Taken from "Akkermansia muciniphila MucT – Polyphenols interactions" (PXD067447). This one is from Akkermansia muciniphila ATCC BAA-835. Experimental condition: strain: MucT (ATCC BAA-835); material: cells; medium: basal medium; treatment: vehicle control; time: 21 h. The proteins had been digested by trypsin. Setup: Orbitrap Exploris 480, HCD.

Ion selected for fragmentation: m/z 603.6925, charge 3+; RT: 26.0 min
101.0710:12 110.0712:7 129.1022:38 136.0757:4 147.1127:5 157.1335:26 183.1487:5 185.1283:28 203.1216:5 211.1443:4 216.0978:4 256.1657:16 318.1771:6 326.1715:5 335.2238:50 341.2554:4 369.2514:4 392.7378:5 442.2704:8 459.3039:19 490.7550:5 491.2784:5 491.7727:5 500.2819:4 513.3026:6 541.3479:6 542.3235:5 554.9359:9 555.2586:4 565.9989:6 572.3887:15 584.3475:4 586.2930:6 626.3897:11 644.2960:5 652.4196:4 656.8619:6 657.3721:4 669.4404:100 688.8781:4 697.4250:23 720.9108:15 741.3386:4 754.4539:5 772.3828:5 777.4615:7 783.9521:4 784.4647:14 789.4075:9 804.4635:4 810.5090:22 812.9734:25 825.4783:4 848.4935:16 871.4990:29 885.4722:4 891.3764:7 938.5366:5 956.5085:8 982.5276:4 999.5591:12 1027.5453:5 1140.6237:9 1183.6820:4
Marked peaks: 147.11 = y1 +K; 459.30 = y4 +GRV; 572.39 = y5 +L; 669.44 = y6 +P; 335.22 = y6(2+); 784.46 = y7 +D; 392.74 = y7(2+); 871.50 = y8 +S; 999.56 = y9 +Q; 500.28 = y9(2+); 1183.68 = y11 +AI; 656.86 = y12(2+) +E; 720.91 = y13(2+) +K; 777.46 = y14(2+) +L; 812.97 = y15(2+) +A; 848.49 = y16(2+) +A; 566.00 = y16(3+); 185.13 = b2 +LA; 256.17 = b3 +A; 369.25 = b4 +L; 626.39 = b6 +KE; 697.43 = b7 +A; 810.51 = b8 +I; 513.30 = b10(2+) +QS; 1140.62 = b11 +D; 129.10 = y1-18; 652.42 = y6-17; 982.53 = y9-17; 491.28 = y9-18(2+); 491.77 = y9-17(2+); 804.46 = y15-17(2+); 157.13 = a2; 341.26 = a4; 183.15 = internal-PL-28; 211.14 = internal-PL; 216.10 = internal-QS; 326.17 = internal-DPL; 101.07 = imm(Q)
Sequence: LAALKEAIQSDPLGRVK [99%]
PTMs: none; Monoisotopic mass: 1808.0520 Da; Matched intensity: 80%; Backbone bonds with an ion: 14 of 16; Observed mass: 1808.056 Da